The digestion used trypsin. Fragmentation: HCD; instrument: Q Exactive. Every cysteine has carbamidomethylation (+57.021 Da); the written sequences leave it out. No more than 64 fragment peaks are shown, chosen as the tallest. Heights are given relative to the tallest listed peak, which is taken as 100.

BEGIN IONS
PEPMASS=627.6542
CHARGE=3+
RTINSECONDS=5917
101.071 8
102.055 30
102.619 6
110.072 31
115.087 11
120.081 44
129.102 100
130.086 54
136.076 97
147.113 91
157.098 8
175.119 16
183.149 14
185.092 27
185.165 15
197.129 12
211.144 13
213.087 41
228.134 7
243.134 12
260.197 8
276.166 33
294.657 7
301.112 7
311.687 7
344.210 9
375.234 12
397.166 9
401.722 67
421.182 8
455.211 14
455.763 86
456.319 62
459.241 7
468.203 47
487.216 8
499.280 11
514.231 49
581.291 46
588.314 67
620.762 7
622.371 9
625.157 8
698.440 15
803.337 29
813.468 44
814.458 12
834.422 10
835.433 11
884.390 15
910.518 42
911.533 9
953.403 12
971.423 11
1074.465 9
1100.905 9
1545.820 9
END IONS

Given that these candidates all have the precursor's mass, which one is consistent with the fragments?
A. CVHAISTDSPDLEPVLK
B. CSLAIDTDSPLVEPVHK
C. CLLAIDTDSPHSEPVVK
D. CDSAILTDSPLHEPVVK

The answer is A. Matched b and y fragment ions: 13 for A, 1 for B, 1 for C and 1 for D.

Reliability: 99%
Matched peaks: y1 at 147.113, y2 at 260.197, y4 at 456.319, y6 at 698.440, y7 at 813.468, y8 at 910.518, y8(2+) at 455.763, y9(2+) at 499.280, b3 at 397.166, b4 at 468.203, b5 at 581.291, b8 at 884.390, b9 at 971.423, y1-H2O at 129.102, y1-NH3 at 130.086, b9-H2O at 953.403, int. PDLE at 455.211, Imm-E at 102.055, Imm-H at 110.072